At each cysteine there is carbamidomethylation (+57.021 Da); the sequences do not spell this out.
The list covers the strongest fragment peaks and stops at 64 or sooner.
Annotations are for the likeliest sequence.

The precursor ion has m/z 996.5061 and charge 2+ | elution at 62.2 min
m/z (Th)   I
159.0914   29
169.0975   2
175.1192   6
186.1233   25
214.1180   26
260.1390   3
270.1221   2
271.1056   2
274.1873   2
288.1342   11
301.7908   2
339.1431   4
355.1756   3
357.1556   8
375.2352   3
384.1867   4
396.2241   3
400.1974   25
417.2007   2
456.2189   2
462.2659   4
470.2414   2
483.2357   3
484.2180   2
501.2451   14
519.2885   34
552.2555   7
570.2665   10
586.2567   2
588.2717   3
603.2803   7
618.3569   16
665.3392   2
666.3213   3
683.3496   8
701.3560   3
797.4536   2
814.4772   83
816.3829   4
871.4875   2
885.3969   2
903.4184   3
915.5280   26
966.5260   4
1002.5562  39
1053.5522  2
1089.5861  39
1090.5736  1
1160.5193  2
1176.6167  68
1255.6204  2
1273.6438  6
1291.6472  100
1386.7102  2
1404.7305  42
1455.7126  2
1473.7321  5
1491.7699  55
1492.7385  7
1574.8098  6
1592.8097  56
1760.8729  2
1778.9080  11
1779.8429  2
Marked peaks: 159.0914 is imm W, 175.1192 is y1, 186.1233 is a2, 214.1180 is b2, 260.1390 is int. WT-CO, 270.1221 is int. WT-H2O, 274.1873 is y2, 288.1342 is int. WT, 375.2352 is y3, 400.1974 is b3, 417.2007 is int. TSLD, 462.2659 is y4, 483.2357 is b4-H2O, 484.2180 is b4-NH3, 501.2451 is b4, 519.2885 is y5, 570.2665 is b5-H2O, 588.2717 is b5, 618.3569 is y6, 683.3496 is b6-H2O, 701.3560 is b6, 797.4536 is y8-NH3, 814.4772 is y8, 816.3829 is b7, 903.4184 is b8, 915.5280 is y9, 1002.5562 is y10, 1089.5861 is y11, 1160.5193 is b11-H2O, 1176.6167 is y12, 1273.6438 is y13-H2O, 1291.6472 is y13, 1386.7102 is y14-H2O, 1404.7305 is y14, 1455.7126 is b14-H2O, 1473.7321 is b14, 1491.7699 is y15, 1574.8098 is y16-H2O, 1592.8097 is y16, 1760.8729 is y17-H2O
Best match: NVWTSLDSSSTPVVGSTVR (prob. 99%)
Elemental formula: C85H138N24O31; Monoisotopic mass: 1990.9960 Da; Error: +0.8 ppm; Share of listed intensity explained: 90%; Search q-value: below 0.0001; Source protein: Neutral ceramidase (SMACR_03841, A0A8S9A0L2); Location: 394-412

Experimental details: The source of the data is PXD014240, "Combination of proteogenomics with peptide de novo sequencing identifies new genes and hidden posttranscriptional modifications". The sample originates from Sordaria macrospora. Protease used: trypsin.